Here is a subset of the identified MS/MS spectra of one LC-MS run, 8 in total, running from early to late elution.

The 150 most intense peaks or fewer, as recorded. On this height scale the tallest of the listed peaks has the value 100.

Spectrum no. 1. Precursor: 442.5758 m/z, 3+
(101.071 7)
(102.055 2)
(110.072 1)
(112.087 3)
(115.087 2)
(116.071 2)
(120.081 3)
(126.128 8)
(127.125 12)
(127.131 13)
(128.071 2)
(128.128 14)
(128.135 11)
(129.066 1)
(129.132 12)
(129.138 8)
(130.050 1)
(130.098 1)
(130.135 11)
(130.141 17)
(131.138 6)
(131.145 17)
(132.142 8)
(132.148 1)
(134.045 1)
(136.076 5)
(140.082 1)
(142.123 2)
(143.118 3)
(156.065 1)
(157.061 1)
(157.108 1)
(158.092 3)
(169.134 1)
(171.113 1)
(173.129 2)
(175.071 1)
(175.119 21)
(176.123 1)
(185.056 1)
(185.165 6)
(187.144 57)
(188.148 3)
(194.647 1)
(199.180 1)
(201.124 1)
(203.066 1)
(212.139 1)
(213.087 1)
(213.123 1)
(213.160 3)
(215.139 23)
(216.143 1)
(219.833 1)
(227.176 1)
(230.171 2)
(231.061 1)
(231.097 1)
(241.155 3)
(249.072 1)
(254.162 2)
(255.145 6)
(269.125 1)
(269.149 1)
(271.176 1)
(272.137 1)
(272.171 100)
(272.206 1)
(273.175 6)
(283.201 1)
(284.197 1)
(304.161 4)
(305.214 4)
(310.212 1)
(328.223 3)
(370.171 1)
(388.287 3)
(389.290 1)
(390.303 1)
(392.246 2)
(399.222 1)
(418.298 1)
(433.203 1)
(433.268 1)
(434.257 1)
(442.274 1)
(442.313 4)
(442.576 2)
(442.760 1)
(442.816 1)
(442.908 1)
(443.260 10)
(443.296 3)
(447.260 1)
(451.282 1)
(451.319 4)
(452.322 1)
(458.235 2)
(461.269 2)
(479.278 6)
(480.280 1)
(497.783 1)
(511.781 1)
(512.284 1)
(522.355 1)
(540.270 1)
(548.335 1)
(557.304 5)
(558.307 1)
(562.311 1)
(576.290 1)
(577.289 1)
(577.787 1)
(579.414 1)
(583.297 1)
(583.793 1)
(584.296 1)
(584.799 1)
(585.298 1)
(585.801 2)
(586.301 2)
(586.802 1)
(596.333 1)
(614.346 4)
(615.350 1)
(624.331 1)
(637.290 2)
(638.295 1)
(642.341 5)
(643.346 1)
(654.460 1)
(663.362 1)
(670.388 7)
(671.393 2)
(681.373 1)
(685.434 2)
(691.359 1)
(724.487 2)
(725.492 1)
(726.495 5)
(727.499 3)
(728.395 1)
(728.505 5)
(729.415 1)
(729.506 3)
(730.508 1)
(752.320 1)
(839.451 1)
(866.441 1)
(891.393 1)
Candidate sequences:
1) [+304.2071]-IRDGFEER [probable]
Explained intensity: 34%
Annotation:
- immonium E, 102.055
- immonium R-NH3, 112.087
- immonium F, 120.081
- tag reporter, 126.128
- tag reporter, 127.125
- tag reporter, 127.131
- tag reporter, 128.128
- tag reporter, 128.135
- tag reporter, 129.132
- tag reporter, 129.138
- tag reporter, 130.135
- tag reporter, 130.141
- tag reporter, 131.138
- tag reporter, 131.145
- tag reporter, 132.142
- tag reporter, 132.148
- y1-H2O, 157.108
- y1-NH3, 158.092
- y1, 175.119
- y1 iso1, 176.123
- y2, 304.161
- whole tag, 305.214
- a1, 390.303
- b1, 418.298
- y3, 433.203
- parent(3+), 442.576
- parent(3+) iso1, 442.908
- b5(2+), 447.260
- b6(2+), 511.781
- b6(2+) iso1, 512.284
- y5, 637.290
- y5 iso1, 638.295
- parent(2+), 663.362
- b4-NH3, 729.415
- y6, 752.320
- y7-NH3, 891.393

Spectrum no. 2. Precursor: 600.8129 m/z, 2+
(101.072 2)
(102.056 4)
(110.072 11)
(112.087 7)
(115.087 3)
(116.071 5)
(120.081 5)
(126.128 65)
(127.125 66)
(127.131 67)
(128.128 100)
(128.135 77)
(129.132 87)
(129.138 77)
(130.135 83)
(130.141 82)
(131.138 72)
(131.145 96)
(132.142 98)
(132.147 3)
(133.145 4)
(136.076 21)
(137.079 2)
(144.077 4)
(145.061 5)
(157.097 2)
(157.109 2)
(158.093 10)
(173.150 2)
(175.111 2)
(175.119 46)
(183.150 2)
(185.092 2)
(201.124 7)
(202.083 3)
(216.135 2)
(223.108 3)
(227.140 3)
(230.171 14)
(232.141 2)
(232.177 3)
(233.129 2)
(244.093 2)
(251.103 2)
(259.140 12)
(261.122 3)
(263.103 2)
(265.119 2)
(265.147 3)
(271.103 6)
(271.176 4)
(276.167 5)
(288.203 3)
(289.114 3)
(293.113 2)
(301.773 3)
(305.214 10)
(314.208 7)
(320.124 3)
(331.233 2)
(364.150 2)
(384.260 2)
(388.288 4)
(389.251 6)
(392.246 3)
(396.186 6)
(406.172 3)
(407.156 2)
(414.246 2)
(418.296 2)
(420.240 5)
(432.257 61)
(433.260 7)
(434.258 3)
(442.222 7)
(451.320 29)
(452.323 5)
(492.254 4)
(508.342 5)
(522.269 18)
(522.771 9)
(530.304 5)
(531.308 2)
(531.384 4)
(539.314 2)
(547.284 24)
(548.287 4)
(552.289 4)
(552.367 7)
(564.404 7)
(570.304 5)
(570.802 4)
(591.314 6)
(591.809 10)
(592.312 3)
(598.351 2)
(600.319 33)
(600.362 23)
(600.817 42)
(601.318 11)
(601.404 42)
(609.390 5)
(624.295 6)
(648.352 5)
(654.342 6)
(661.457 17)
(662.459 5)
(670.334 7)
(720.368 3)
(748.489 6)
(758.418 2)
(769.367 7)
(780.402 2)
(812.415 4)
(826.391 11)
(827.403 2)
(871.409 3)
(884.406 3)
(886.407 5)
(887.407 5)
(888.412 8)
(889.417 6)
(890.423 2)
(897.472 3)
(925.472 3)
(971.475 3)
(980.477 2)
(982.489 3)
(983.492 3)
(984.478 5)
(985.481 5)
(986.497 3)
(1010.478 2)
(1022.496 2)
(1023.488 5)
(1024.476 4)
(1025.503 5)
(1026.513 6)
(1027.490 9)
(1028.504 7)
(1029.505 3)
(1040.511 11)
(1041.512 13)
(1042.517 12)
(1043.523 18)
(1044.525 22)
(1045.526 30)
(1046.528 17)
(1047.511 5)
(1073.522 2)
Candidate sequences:
1) [+304.2071]-SFDDGVTR [confident]
Explained intensity: 65%
Annotation:
- immonium R-NH3, 112.087
- immonium F, 120.081
- tag reporter, 126.128
- tag reporter, 127.125
- tag reporter, 127.131
- tag reporter, 128.128
- tag reporter, 128.135
- tag reporter, 129.132
- tag reporter, 129.138
- tag reporter, 130.135
- tag reporter, 130.141
- tag reporter, 131.138
- tag reporter, 131.145
- tag reporter, 132.142
- tag reporter, 132.147
- tag reporter, 133.145
- y1-H2O, 157.109
- y1-NH3, 158.093
- y1, 175.119
- y2-NH3, 259.140
- y2, 276.167
- whole tag, 305.214
- b1, 392.246
- y7-H2O(2+), 396.186
- y4-H2O, 414.246
- y4, 432.257
- y4 iso1, 433.260
- b2, 539.314
- y5, 547.284
- y5 iso1, 548.287
- parent-H2O(2+), 591.809
- parent-H2O(2+) iso1, 592.312
- parent(2+), 600.817
- parent(2+) iso1, 601.318
- b3, 654.342
- b4, 769.367
- b5, 826.391
- b7, 1026.513

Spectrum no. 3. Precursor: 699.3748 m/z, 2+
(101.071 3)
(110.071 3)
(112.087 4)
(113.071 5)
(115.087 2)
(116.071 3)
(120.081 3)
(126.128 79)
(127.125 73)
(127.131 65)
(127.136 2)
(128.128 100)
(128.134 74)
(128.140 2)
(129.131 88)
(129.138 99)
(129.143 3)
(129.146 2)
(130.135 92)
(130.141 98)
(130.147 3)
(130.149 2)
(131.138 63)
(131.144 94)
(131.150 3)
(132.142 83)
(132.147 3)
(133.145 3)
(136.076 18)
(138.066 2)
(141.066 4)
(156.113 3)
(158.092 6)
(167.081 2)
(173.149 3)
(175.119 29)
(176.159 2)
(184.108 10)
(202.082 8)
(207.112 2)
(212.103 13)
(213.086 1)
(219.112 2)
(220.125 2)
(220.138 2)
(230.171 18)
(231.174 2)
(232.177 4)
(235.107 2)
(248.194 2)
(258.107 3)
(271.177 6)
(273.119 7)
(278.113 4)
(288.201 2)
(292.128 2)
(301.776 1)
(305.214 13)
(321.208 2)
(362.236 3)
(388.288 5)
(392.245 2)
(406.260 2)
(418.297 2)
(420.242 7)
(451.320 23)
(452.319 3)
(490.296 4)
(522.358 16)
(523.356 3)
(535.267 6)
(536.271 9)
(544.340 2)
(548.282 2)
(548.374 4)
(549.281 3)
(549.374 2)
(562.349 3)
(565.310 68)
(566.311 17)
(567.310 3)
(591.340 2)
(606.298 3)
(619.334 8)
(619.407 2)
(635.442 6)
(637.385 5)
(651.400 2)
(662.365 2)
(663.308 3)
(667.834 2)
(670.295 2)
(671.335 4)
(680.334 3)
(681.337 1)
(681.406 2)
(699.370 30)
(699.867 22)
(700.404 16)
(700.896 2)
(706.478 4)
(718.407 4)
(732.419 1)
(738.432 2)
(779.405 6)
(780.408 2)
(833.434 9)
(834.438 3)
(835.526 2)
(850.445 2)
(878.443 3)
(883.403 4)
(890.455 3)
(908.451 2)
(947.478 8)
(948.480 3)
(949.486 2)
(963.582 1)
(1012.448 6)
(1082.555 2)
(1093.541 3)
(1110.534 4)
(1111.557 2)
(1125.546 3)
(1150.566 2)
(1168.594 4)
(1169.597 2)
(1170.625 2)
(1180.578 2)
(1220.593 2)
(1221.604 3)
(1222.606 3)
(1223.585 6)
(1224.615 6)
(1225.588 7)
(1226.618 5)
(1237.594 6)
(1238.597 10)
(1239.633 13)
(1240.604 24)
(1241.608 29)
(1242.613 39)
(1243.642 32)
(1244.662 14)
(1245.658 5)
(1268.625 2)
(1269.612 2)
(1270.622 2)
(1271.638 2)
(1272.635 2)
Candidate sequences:
1) [+304.2071]-GQEVDGGYLR [probable]
Explained intensity: 72%
Annotation:
- immonium Q, 101.071
- immonium R-NH3, 112.087
- tag reporter, 126.128
- tag reporter, 127.125
- tag reporter, 127.131
- tag reporter, 127.136
- tag reporter, 128.128
- tag reporter, 128.134
- tag reporter, 128.140
- tag reporter, 129.131
- tag reporter, 129.138
- tag reporter, 129.143
- tag reporter, 130.135
- tag reporter, 130.141
- tag reporter, 130.147
- tag reporter, 131.138
- tag reporter, 131.144
- tag reporter, 131.150
- tag reporter, 132.142
- tag reporter, 132.147
- tag reporter, 133.145
- immonium Y, 136.076
- y1-NH3, 158.092
- y1, 175.119
- y2-NH3, 271.177
- int(GGY), 278.113
- y2, 288.201
- whole tag, 305.214
- b1, 362.236
- b2, 490.296
- y5-NH3, 548.282
- y5, 565.310
- y5 iso1, 566.311
- y5 iso2, 567.310
- a3, 591.340
- b3, 619.334
- y6-NH3, 663.308
- y6, 680.334
- y6 iso1, 681.337
- parent(2+), 699.370
- parent(2+) iso1, 699.867
- b4, 718.407
- y7, 779.405
- y7 iso1, 780.408
- b5, 833.434
- b5 iso1, 834.438
- b6, 890.455
- y8, 908.451
- b7, 947.478
- b7 iso1, 948.480
- b7 iso2, 949.486
- b8, 1110.534

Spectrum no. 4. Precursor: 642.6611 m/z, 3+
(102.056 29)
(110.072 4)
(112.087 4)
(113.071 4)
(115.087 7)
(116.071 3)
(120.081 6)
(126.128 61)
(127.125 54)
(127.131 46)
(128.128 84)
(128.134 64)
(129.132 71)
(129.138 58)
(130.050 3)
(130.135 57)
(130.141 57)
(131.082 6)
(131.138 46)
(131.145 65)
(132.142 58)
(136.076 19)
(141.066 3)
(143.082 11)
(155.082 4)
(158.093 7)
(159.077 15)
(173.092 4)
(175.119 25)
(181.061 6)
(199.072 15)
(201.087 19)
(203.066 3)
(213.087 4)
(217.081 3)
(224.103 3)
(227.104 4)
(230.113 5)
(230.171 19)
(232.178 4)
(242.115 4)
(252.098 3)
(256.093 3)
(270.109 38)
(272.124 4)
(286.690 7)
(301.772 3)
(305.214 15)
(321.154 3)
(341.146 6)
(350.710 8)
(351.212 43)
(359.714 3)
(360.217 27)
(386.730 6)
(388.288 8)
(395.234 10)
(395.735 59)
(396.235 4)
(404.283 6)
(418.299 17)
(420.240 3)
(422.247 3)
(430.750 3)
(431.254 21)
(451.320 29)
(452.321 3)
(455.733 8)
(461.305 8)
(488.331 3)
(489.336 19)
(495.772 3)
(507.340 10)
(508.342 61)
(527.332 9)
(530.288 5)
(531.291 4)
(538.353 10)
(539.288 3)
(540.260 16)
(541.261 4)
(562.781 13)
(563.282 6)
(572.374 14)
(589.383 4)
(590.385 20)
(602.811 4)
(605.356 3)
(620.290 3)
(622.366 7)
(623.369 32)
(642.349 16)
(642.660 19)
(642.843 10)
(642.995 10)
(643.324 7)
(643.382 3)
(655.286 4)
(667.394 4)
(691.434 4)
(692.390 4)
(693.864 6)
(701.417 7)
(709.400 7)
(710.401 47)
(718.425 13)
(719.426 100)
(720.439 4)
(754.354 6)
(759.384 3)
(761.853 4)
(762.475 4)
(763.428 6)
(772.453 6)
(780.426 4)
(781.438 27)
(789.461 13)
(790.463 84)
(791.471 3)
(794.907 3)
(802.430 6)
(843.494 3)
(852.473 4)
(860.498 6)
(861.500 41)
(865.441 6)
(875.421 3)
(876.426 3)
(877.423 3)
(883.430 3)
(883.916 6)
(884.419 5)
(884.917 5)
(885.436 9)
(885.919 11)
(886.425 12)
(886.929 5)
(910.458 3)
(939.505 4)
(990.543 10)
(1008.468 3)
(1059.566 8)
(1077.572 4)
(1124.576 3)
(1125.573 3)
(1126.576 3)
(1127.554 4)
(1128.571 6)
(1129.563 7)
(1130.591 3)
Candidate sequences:
1) [+304.2071]-VGPEDVDRVDMAYR [probable]
Explained intensity: 44%
Annotation:
- immonium E, 102.056
- immonium R-NH3, 112.087
- tag reporter, 126.128
- tag reporter, 127.125
- tag reporter, 127.131
- tag reporter, 128.128
- tag reporter, 128.134
- tag reporter, 129.132
- tag reporter, 129.138
- tag reporter, 130.135
- tag reporter, 130.141
- tag reporter, 131.138
- tag reporter, 131.145
- tag reporter, 132.142
- immonium Y, 136.076
- y1-NH3, 158.093
- y1, 175.119
- whole tag, 305.214
- y2-NH3, 321.154
- b1, 404.283
- y7(2+), 455.733
- b2, 461.305
- y4, 540.260
- y4 iso1, 541.261
- y9(2+), 562.781
- y9(2+) iso1, 563.282
- y10(2+), 620.290
- parent(3+), 642.660
- parent(3+) iso1, 642.995
- parent(3+) iso2, 643.324
- y5, 655.286
- b10(2+), 693.864
- y6, 754.354
- b11(2+), 759.384
- y13(2+), 761.853
- b12(2+), 794.907
- b5, 802.430
- b13(2+), 876.426
- y7, 910.458

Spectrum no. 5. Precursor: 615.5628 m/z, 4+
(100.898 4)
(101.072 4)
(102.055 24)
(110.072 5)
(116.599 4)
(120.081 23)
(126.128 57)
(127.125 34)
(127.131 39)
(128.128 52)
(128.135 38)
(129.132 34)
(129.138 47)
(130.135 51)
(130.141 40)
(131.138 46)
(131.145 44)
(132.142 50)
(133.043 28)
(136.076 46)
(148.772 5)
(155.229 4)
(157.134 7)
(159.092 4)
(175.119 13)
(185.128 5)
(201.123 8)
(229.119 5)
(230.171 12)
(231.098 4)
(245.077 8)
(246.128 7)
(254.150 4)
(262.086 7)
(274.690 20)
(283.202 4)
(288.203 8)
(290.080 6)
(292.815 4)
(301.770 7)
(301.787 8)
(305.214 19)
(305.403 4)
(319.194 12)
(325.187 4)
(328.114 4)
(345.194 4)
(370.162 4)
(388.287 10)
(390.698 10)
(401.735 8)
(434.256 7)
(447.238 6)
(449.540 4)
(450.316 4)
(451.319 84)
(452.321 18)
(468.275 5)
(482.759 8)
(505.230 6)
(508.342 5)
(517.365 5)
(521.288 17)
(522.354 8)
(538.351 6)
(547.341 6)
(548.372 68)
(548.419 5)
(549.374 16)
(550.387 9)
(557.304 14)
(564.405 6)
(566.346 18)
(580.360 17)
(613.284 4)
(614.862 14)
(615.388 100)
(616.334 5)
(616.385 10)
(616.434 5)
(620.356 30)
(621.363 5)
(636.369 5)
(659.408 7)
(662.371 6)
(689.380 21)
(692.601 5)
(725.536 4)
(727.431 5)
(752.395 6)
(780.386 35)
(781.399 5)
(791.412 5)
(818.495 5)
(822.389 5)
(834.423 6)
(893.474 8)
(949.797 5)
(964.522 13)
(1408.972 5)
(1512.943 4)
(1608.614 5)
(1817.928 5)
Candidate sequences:
1) [+304.2071]-DTVC[+57.0215]IALADETC[+57.0215]EEPK[+304.2071] [probable]
Explained intensity: 58%
Annotation:
- immonium E, 102.055
- tag reporter, 126.128
- tag reporter, 127.125
- tag reporter, 127.131
- tag reporter, 128.128
- tag reporter, 128.135
- tag reporter, 129.132
- tag reporter, 129.138
- tag reporter, 130.135
- tag reporter, 130.141
- tag reporter, 131.138
- tag reporter, 131.145
- tag reporter, 132.142
- immonium C(cam), 133.043
- y2(2+), 274.690
- whole tag, 305.214
- y1, 451.319
- y1 iso1, 452.321
- b2, 521.288
- y2, 548.372
- y2 iso1, 549.374
- b3, 620.356
- b3 iso1, 621.363
- y3-H2O, 659.408
- a4, 752.395
- b4, 780.386
- b5, 893.474

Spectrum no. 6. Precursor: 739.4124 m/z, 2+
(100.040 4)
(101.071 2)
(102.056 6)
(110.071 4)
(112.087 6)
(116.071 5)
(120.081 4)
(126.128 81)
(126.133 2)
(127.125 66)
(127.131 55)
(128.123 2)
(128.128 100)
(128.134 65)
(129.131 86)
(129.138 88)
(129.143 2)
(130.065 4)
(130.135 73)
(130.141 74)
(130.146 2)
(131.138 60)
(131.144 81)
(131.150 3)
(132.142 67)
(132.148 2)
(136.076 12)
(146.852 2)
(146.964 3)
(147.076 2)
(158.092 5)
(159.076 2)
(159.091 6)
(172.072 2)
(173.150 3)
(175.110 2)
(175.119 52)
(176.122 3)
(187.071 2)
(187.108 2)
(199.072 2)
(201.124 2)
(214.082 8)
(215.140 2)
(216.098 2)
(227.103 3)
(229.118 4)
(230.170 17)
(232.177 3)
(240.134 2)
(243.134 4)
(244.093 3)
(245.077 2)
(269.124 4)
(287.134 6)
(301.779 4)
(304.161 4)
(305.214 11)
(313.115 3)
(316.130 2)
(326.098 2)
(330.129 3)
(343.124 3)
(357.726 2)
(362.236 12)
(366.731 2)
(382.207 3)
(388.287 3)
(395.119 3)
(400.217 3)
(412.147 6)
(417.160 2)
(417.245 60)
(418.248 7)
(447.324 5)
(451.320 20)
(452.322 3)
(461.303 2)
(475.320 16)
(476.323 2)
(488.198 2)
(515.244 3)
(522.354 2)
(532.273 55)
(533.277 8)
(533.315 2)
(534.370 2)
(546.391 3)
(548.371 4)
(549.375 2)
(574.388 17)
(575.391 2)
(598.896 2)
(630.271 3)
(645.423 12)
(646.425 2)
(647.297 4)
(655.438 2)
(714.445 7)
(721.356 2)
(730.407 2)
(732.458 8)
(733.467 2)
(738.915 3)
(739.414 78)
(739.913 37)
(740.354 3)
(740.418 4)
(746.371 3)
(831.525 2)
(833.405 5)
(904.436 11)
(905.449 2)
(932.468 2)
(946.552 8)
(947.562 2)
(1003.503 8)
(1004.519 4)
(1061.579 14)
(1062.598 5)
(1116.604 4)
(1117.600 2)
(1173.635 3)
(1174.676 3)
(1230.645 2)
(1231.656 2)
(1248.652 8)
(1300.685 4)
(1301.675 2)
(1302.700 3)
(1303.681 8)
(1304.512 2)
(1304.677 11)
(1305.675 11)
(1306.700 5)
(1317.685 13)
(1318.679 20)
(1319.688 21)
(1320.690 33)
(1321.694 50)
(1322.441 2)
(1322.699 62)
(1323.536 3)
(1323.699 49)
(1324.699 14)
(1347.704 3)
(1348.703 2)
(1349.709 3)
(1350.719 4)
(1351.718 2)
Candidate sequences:
1) [+304.2071]-GLVASVDDLER [confident]
Explained intensity: 72%
Annotation:
- immonium E, 102.056
- immonium R-NH3, 112.087
- tag reporter, 126.128
- tag reporter, 126.133
- tag reporter, 127.125
- tag reporter, 127.131
- tag reporter, 128.123
- tag reporter, 128.128
- tag reporter, 128.134
- tag reporter, 129.131
- tag reporter, 129.138
- tag reporter, 129.143
- tag reporter, 130.135
- tag reporter, 130.141
- tag reporter, 130.146
- tag reporter, 131.138
- tag reporter, 131.144
- tag reporter, 131.150
- tag reporter, 132.142
- tag reporter, 132.148
- y1-NH3, 158.092
- int(AS), 159.076
- y1, 175.119
- y1 iso1, 176.122
- int(SV), 187.108
- int(DL-CO), 201.124
- int(LE-CO), 215.140
- int(DL), 229.118
- int(LE), 243.134
- y2-NH3, 287.134
- y2, 304.161
- whole tag, 305.214
- int(VDD), 330.129
- b1, 362.236
- y3-NH3, 400.217
- int(SVDD), 417.160
- y3, 417.245
- y3 iso1, 418.248
- a2, 447.324
- b2, 475.320
- b2 iso1, 476.323
- y4-NH3, 515.244
- y4, 532.273
- y4 iso1, 533.277
- a3, 546.391
- b3, 574.388
- b3 iso1, 575.391
- y5-NH3, 630.271
- b4, 645.423
- b4 iso1, 646.425
- y5, 647.297
- b5-H2O, 714.445
- parent-H2O(2+), 730.407
- b5, 732.458
- b5 iso1, 733.467
- parent(2+), 739.414
- parent(2+) iso1, 739.913
- parent(2+) iso2, 740.418
- y6, 746.371
- b6, 831.525
- y7, 833.405
- y8, 904.436
- b7, 946.552
- b7 iso1, 947.562
- y9, 1003.503
- b8, 1061.579

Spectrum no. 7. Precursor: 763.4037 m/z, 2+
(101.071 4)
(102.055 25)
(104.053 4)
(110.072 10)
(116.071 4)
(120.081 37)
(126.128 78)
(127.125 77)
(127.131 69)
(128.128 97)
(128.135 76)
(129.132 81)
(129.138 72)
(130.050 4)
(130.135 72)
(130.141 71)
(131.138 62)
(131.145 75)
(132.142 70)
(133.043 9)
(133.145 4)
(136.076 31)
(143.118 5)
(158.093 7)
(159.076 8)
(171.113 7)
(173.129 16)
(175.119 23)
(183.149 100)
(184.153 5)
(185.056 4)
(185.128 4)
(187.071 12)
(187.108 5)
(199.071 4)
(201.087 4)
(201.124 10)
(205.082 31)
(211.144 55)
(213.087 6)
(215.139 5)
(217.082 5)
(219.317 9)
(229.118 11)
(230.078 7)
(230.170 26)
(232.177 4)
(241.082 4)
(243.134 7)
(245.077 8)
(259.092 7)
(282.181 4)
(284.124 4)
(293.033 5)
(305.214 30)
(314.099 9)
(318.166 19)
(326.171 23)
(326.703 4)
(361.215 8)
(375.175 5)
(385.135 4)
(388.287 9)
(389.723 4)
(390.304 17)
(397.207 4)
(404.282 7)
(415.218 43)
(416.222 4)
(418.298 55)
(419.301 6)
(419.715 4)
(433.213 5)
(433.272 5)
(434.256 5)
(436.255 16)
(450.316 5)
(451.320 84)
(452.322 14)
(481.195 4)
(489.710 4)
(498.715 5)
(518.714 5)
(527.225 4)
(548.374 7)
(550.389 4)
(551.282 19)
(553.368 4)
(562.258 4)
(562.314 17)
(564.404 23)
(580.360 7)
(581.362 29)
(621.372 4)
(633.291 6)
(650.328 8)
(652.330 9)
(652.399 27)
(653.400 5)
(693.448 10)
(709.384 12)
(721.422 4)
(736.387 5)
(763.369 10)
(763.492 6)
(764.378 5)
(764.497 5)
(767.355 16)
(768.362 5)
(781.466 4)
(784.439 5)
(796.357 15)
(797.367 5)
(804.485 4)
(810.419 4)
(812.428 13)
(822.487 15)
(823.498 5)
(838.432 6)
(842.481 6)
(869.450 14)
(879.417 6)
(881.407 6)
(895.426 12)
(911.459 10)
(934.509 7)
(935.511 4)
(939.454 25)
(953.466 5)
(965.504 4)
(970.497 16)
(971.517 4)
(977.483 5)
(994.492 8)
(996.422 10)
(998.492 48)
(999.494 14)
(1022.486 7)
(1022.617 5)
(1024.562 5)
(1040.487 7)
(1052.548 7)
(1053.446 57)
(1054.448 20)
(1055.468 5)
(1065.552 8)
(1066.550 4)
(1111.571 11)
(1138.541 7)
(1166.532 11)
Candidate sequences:
1) [+304.2071]-IYAC[+57.0215]GELPLDA [probable]
Explained intensity: 55%
Annotation:
- immonium E, 102.055
- tag reporter, 126.128
- tag reporter, 127.125
- tag reporter, 127.131
- tag reporter, 128.128
- tag reporter, 128.135
- tag reporter, 129.132
- tag reporter, 129.138
- tag reporter, 130.135
- tag reporter, 130.141
- tag reporter, 131.138
- tag reporter, 131.145
- tag reporter, 132.142
- immonium C(cam), 133.043
- tag reporter, 133.145
- immonium Y, 136.076
- y2-H2O, 187.071
- y2, 205.082
- whole tag, 305.214
- y3, 318.166
- int(PLD), 326.171
- a1, 390.304
- y4-H2O, 397.207
- y4, 415.218
- y4 iso1, 416.222
- b1, 418.298
- b1 iso1, 419.301
- a2, 553.368
- b2, 581.362
- b3, 652.399
- b3 iso1, 653.400
- a4, 784.439
- b4, 812.428
- b5, 869.450
- a6, 970.497
- b6, 998.492
- b6 iso1, 999.494
- b7, 1111.571

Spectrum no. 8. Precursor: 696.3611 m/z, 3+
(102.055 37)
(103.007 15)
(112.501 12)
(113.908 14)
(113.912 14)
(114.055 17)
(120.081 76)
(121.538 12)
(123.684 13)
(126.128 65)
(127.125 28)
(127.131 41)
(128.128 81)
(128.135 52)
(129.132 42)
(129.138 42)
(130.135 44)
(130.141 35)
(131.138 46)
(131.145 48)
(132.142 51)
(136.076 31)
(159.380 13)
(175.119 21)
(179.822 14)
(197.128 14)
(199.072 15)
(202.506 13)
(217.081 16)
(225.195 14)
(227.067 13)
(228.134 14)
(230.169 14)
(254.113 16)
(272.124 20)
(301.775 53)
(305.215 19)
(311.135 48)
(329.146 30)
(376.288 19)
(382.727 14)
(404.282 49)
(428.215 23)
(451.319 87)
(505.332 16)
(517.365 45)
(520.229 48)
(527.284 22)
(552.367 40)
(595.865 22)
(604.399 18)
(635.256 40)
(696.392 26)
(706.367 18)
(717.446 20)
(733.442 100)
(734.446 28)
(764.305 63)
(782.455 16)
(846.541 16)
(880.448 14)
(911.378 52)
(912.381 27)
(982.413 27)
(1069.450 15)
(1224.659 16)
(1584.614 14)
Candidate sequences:
1) [+42.0106]-AGTGVVAVYGEGAMTETK[+304.2071] [probable]
Explained intensity: 48%
Annotation:
- immonium E, 102.055
- b1, 114.055
- tag reporter, 126.128
- tag reporter, 127.125
- tag reporter, 127.131
- tag reporter, 128.128
- tag reporter, 128.135
- tag reporter, 129.132
- tag reporter, 129.138
- tag reporter, 130.135
- tag reporter, 130.141
- tag reporter, 131.138
- tag reporter, 131.145
- tag reporter, 132.142
- immonium Y, 136.076
- b3-H2O, 254.113
- b3, 272.124
- whole tag, 305.215
- b4-H2O, 311.135
- b4, 329.146
- y4-H2O(2+), 382.727
- b5, 428.215
- y1, 451.319
- b6, 527.284
- y2, 552.367
- y4, 782.455

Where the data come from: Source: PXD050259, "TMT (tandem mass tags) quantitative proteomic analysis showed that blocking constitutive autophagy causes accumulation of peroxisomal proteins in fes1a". The sample was taken from Arabidopsis thaliana. Sample details: material: seedlings; medium: MS solid medium. Proteolysis: trypsin. Instrument: Q Exactive HF; fragmentation: HCD.